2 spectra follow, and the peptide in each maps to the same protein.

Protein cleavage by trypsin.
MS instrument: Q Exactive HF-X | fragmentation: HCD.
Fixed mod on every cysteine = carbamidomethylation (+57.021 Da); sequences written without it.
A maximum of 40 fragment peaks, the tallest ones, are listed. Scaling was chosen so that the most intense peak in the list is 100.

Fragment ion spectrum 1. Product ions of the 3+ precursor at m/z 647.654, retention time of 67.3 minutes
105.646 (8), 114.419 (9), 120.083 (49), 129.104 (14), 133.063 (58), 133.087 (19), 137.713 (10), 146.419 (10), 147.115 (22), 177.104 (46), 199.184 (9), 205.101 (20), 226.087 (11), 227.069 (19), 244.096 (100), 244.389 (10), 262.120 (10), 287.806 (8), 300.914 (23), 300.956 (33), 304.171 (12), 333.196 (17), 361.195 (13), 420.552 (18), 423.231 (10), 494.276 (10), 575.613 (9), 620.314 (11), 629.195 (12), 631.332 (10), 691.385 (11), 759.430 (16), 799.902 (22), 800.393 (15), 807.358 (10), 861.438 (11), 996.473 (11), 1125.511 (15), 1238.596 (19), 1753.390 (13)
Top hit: DQVGFGVLEAFM[+15.9949]HAFEK (99%)
Peak assignments: 120.083 -> imm(F); 129.104 -> y_1-H2O; 147.115 -> y_1; 226.087 -> b_2-H2O; 227.069 -> b_2-NH3; 244.096 -> b_2; 262.120 -> int. GFG; 304.171 -> int. VGF; 361.195 -> int. VGFG; 423.231 -> y_3; 494.276 -> y_4; 631.332 -> y_5; 799.902 -> y_14²⁺; 861.438 -> y_7-CH4SO; 996.473 -> y_8; 1125.511 -> y_9; 1238.596 -> y_10

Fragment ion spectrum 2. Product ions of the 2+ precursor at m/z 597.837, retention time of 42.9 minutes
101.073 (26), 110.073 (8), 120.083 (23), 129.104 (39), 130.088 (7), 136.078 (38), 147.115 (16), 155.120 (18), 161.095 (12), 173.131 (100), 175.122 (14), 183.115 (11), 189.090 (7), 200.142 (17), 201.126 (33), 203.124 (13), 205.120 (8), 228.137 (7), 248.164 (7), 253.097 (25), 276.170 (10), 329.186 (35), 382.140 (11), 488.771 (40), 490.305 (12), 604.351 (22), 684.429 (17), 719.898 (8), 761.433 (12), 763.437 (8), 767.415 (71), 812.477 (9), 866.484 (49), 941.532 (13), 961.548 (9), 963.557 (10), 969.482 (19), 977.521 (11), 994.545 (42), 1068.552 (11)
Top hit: SIQVYNTLTR (99%)
Peak assignments: 101.073 -> imm(Q); 136.078 -> imm(Y); 173.131 -> a_2; 175.122 -> y_1; 183.115 -> b_2-H2O; 200.142 -> int. QV-CO; 201.126 -> b_2; 228.137 -> int. QV; 276.170 -> y_2; 329.186 -> b_3; 488.771 -> y_8-H2O²⁺; 490.305 -> y_4; 604.351 -> y_5; 767.415 -> y_6; 866.484 -> y_7; 977.521 -> y_8-NH3; 994.545 -> y_8

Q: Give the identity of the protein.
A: Cysteine--tRNA ligase (cysS, A0A1D2LV38, Brochothrix thermosphacta).

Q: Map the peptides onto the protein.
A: SIQVYNTLTR (2-11), DQVGFGVLEAFMHAFEK (386-402).

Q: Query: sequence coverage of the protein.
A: 27 of the 472 residues, or 6%.